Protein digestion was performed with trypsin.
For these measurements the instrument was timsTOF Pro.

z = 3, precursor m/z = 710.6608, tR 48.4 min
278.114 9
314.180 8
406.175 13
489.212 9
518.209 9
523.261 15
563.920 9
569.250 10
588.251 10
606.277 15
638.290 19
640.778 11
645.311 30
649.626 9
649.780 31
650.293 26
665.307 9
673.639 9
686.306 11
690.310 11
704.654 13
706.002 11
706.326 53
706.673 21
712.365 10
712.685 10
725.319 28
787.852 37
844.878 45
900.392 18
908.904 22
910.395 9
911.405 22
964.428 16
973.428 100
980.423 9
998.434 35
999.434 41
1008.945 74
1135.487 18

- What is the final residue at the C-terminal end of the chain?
  The residue is arginine (R).

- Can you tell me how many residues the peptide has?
  Residues: 17.

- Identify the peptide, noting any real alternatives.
  IAEQNYIYHSWSDNYAR - 99%

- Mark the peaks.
  internal-NY = 278.114, internal-QNY = 406.175, y4 = 523.261, y14^3 = 606.277, y5 = 638.290, y10-H2O^2 = 640.778, y10^2 = 649.780, precursor-H2O^3 = 704.654, y11^2 = 706.326, y6 = 725.319, y12^2 = 787.852, y13^2 = 844.878, y14-NH3^2 = 900.392, y14^2 = 908.904, y7 = 911.405, y15-H2O^2 = 964.428, y15^2 = 973.428, y8-H2O = 980.423, y8 = 998.434, y8+i = 999.434, y16^2 = 1008.945, y9 = 1135.487